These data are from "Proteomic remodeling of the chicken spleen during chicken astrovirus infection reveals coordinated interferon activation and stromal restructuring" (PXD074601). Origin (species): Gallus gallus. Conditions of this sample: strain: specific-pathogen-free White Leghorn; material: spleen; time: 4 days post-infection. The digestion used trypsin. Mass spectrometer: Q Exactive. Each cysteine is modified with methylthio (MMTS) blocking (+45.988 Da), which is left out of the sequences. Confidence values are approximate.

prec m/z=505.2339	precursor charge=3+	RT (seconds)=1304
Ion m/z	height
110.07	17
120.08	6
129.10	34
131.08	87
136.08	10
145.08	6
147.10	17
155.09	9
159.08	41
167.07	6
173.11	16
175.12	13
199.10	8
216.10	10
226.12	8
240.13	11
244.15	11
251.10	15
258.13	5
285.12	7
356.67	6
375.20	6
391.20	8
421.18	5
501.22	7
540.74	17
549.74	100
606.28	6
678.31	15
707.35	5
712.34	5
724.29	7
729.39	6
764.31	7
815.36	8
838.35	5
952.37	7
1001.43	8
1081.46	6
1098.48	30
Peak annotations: 549.74 = y10 2+, 131.08 = y2 2+, 159.08 = b2, 1098.48 = y10, 540.74 = y10-H2O 2+, 110.07 = H immonium, 678.31 = y6, 216.10 = b3, 815.36 = y7, 1001.43 = y9, 285.12 = b4-H2O, 501.22 = y9 2+, 606.28 = y11 2+, 1081.46 = y10-NH3, 375.20 = y3, 421.18 = internal-PGEH
Interpretation: SAGSIPGEHSTDNNK
Confidence in the match: 99%
Mods: none
Elemental formula: C60H96N20O26
Calculated monoisotopic mass: 1512.6805 Da
Mass error: -0.4 ppm
Matched intensity: 62%
Bonds covered: 9 of 14
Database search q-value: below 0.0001
Neutral mass: 1512.680 Da